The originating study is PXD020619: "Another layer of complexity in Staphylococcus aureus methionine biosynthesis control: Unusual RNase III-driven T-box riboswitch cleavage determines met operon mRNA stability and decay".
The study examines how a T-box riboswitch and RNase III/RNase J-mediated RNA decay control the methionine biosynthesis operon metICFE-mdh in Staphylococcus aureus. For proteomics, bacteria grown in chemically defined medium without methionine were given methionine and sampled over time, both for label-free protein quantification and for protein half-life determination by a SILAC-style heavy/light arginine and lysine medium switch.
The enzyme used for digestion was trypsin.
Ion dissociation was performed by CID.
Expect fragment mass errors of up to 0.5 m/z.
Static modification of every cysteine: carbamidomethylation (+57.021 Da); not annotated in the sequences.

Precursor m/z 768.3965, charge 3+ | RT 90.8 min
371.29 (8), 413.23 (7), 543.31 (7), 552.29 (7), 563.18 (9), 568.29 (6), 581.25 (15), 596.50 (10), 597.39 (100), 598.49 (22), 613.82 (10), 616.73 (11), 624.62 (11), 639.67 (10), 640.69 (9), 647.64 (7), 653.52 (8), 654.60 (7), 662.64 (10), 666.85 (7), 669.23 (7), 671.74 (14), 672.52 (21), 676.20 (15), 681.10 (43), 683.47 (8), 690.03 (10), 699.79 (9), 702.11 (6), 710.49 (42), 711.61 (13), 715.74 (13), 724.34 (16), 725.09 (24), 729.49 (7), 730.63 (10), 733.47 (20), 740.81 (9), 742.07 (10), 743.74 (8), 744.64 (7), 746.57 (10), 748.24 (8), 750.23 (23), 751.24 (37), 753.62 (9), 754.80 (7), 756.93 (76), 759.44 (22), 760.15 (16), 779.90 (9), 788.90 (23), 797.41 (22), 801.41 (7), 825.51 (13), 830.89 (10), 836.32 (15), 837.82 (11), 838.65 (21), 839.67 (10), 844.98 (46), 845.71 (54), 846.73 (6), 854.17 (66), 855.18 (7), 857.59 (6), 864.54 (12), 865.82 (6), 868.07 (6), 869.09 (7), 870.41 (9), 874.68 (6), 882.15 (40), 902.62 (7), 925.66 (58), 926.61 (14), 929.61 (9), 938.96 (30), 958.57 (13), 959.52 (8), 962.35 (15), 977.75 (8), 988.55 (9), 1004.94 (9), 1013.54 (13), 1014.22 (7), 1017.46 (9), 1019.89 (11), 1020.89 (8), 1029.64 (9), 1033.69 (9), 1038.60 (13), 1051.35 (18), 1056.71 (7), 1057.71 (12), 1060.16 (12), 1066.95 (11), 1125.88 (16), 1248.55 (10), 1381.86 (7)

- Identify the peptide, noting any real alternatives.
  QHDVK[Label:13C(6)15N(2)]GDVYQSLSQLPESVR[Label:13C(6)15N(4)]
Est. probability: 0.99
Other possibilities: nothing close

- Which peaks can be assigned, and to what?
  597.39 y5
854.17 b15^2+
925.66 y8
681.10 b12-18^2+
710.49 y6
797.41 b14^2+
838.65 y7
733.47 b13^2+
1125.88 y10
962.35 y17^2+
926.61 y8 M+1
711.61 y6 M+1
1038.60 y9
1060.16 b19^2+
1019.89 y18^2+
624.62 b11-18^2+
839.67 y7 M+1
690.03 b12^2+
1033.69 b9-17
371.29 y3
902.62 b16^2+

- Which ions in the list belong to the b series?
  b12, b13, b14, b15, b16 and b19.

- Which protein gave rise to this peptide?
  FeS assembly protein SufD (sufD, A0A0H3KFA1), residues 60 to 79.